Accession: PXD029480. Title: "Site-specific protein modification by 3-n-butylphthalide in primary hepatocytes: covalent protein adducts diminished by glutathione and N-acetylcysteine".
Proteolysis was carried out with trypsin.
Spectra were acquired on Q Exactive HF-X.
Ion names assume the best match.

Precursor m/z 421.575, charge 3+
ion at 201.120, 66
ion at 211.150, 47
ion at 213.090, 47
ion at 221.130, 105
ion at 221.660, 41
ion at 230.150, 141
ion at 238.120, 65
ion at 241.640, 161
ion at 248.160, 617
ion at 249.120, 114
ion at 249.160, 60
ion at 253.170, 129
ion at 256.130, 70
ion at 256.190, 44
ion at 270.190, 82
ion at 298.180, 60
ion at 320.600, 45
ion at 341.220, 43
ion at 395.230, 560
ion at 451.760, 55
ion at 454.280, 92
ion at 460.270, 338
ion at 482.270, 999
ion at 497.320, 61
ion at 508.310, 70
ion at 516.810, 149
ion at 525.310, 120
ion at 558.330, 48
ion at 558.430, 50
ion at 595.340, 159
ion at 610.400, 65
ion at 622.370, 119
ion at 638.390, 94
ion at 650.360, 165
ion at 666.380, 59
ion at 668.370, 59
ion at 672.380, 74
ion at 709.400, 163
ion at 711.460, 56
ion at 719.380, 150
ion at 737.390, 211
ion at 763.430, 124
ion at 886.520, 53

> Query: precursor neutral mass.
Mass (neutral) 1261.703 Da, computed as (m/z − 1.00728) × 3.

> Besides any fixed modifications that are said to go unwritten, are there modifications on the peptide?
Nope.

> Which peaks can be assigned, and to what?
b2-H2O 213.090; y2-H2O 230.150; int PAS-H2O 238.120; b4-H2O²⁺ 241.640; y2 248.160; int FT 249.120; int PAS 256.130; int IR 270.190; y5²⁺ 298.180; y3 395.230; y8-NH3²⁺ 451.760; y8²⁺ 460.270; b4-H2O 482.270; y4 508.310; y9²⁺ 516.810; y10-H2O²⁺ 558.330; y5 595.340; b6-H2O 650.360; y6 666.380; b6 668.370; b7-H2O 737.390; y7 763.430

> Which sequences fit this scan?
ETIRPASIFTK 0.99

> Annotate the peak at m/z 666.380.
Ion: y6. m/z: 666.380. Corresponds to the last 6 residues (ASIFTK), charge 1+.